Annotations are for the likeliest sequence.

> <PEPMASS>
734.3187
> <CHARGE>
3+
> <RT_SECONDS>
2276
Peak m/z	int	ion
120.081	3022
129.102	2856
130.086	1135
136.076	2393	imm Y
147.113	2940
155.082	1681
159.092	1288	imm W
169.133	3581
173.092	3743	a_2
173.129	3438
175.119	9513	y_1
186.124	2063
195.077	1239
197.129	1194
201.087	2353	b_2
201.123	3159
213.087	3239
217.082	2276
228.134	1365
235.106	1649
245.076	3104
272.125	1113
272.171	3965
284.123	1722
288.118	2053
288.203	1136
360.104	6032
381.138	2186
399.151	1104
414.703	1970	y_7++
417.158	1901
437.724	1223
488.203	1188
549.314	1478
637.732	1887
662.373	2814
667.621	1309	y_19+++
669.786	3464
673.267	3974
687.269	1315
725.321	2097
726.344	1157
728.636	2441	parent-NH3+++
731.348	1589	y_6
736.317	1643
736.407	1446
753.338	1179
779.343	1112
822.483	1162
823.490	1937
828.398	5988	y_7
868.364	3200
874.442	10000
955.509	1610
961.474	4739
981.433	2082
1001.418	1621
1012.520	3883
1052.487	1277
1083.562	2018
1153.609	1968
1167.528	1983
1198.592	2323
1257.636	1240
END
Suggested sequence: AENNSEVGASGYGVPGPTWDR, carrying a potassium ion in place of a proton (+37.956 Da) at an undetermined site
Confidence: weak

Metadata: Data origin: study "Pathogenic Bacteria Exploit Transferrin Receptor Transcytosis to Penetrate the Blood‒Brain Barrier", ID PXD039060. Sample origin: Homo sapiens. Recorded for this sample: strain: HBMEC (human brain microvascular endothelial cells). Digestion of the proteins employed trypsin. The fragmentation method was HCD, and the measurements were made on Q Exactive HF.